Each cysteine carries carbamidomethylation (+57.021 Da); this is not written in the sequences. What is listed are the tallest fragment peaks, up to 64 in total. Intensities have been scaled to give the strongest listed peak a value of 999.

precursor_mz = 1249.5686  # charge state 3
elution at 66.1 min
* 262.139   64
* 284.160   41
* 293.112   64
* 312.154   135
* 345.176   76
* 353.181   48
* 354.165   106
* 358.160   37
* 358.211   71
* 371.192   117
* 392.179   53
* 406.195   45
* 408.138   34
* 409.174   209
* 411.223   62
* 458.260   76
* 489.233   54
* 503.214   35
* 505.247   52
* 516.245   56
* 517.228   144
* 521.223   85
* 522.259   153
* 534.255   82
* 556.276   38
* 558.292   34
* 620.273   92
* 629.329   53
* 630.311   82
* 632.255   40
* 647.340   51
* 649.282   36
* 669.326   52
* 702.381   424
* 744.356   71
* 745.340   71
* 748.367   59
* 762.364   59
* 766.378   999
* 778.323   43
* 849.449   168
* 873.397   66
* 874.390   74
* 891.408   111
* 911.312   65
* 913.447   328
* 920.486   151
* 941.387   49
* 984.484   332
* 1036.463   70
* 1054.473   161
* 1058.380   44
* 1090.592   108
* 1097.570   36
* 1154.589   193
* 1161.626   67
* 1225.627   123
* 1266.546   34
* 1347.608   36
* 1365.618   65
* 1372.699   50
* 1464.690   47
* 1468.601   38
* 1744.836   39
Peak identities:
* 262.139 = y2+
* 293.112 = int(EY)
* 312.154 = int(PDV)
* 345.176 = y3-CH4SO+
* 353.181 = b3-H2O+
* 354.165 = b3-NH3+
* 358.160 = int(LDE)
* 358.211 = int(PFL)
* 371.192 = b3+
* 392.179 = int(YLD)
* 406.195 = int(LEY)
* 408.138 = int(DEY)
* 409.174 = y3+
* 411.223 = int(PDVV)
* 458.260 = y4-CH4SO+
* 505.247 = int(PFLM[Oxidation])
* 516.245 = b4-H2O+
* 517.228 = b4-NH3+
* 521.223 = int(EYLD)
* 522.259 = y4+
* 534.255 = b4+
* 558.292 = int(PDVVF)
* 620.273 = int(PFLM[Oxidation]D)
* 629.329 = b5-H2O+
* 630.311 = b5-NH3+
* 647.340 = b5+
* 669.326 = y5+
* 702.381 = y6-CH4SO+
* 744.356 = b6-H2O+
* 745.340 = b6-NH3+
* 748.367 = y6-H2O+
* 762.364 = b6+
* 766.378 = y6+
* 849.449 = y7-CH4SO+
* 873.397 = b7-H2O+
* 874.390 = b7-NH3+
* 891.408 = b7+
* 913.447 = y7+
* 920.486 = y8-CH4SO+
* 984.484 = y8+
* 1036.463 = b8-H2O+
* 1054.473 = b8+
* 1090.592 = y10-CH4SO+
* 1097.570 = y9+
* 1154.589 = y10+
* 1161.626 = y11-CH4SO+
* 1225.627 = y11+
* 1266.546 = b10+
* 1347.608 = b11-H2O+
* 1365.618 = b11+
* 1372.699 = y12+
* 1464.690 = b12+
* 1744.836 = y17+
Candidates:
- QLEYLDEYPDVVFACCGGGSNFAGIAFPFLM[Oxidation]DK: secure, 99%
Molecular formula: C170H244N38O52S3; Monoisotopic mass: 3745.6779 Da; Share of listed intensity explained: 93%; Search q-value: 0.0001; Measured neutral mass: 3745.684 Da; Stretches of unproven order: Q1-E3, P9-D10, F13-C16, G17-N21, D32-K33

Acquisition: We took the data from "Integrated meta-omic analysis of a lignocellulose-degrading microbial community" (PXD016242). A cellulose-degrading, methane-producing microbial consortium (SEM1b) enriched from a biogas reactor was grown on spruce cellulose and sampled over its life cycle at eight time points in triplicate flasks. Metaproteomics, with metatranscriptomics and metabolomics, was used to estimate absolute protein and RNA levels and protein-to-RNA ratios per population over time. Recorded for this sample: organism: SEM1b microbial consortium (Ruminiclostridium thermocellum, Coprothermobacter proteolyticus, Methanothermobacter thermautotrophicus and others); material: cells from culture; medium: spruce cellulose medium; time: 18 h. Cleavage enzyme: trypsin. The instrument was Q Exactive, and the fragmentation method was HCD.